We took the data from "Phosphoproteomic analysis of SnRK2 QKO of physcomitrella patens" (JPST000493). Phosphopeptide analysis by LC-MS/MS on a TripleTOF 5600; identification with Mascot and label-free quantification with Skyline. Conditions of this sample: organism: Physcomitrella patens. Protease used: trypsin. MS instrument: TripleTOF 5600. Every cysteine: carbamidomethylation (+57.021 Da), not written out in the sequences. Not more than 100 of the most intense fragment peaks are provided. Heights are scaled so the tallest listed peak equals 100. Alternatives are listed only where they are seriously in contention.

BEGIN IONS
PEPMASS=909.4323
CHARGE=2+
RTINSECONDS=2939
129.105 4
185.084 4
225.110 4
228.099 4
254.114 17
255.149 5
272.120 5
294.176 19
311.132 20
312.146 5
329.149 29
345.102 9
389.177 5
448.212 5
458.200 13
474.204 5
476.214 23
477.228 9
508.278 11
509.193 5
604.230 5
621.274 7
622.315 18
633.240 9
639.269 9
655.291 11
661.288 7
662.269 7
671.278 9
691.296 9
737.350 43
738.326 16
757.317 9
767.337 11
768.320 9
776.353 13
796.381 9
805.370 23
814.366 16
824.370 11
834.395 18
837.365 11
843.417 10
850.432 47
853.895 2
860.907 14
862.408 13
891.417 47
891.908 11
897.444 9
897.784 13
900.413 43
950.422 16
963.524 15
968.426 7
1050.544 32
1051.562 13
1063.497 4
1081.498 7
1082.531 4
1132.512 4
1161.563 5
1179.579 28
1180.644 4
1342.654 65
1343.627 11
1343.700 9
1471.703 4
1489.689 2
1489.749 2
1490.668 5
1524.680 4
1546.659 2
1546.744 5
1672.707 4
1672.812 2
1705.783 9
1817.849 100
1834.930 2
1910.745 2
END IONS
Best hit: (+42.01)-AGTGFYESILDNDVFK - 99%
Formula: C83H120N18O28; Mass error: -1.0 ppm; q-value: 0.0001; Precursor neutral mass: 1816.850 Da; Order not fixed by the main ion series: A1-T3, D13-V14, F15-K16
Fragment ions:
- b3-H2O, 254.114
- b3, 272.120
- y2, 294.176
- b4-H2O, 311.132
- b4, 329.149
- int(DND), 345.102
- b5-H2O, 458.200
- b5, 476.214
- y4, 508.278
- b6-H2O, 621.274
- y5, 622.315
- b6, 639.269
- y6, 737.350
- b7, 768.320
- y7, 850.432
- prec-H2O++, 900.413
- b9-H2O, 950.422
- y8, 963.524
- b9, 968.426
- y9, 1050.544
- b10-H2O, 1063.497
- y10-H2O, 1161.563
- y10, 1179.579
- y11, 1342.654
- y12-H2O, 1471.703
- y12, 1489.749
- b14, 1524.680
- y13, 1546.744
- prec, 1817.849